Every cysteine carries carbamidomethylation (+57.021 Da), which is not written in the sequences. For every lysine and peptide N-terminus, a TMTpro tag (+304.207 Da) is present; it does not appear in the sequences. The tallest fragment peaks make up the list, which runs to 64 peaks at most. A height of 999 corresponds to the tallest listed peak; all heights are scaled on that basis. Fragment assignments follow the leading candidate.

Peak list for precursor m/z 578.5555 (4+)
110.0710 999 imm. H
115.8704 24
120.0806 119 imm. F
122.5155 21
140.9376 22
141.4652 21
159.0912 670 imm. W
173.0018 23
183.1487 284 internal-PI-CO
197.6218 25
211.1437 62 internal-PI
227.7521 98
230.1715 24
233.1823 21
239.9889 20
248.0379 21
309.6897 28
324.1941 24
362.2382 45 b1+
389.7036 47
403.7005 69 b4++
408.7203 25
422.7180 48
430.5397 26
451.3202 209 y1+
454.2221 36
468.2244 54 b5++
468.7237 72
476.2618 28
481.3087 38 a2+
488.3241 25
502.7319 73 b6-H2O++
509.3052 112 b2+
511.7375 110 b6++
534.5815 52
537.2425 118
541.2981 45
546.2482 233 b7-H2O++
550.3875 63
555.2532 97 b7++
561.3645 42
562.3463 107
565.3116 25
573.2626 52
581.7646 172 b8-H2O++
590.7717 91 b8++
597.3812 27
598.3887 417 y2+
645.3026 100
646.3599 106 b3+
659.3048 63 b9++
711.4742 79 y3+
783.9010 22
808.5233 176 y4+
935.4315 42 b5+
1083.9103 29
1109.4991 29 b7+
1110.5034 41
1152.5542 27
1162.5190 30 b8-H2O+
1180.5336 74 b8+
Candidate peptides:
* GFHCESSAHWPIFK (0.99)
Mods: only the fixed ones | Calculated mass: 2310.1865 Da | Precursor mass error: +2.8 ppm | Matched intensity: 76% | From protein: Eukaryotic translation initiation factor 3 subunit B (EIF3B, P55884) | Position in protein: 417-430 | Protein's organism: Homo sapiens | Neutral mass: 2310.193 Da | Stretches of unproven order: none

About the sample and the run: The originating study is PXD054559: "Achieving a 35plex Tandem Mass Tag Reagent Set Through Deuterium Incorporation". Sample origin: Homo sapiens. Recorded for this sample: material: cells. The sample was digested using trypsin. Fragmentation | HCD.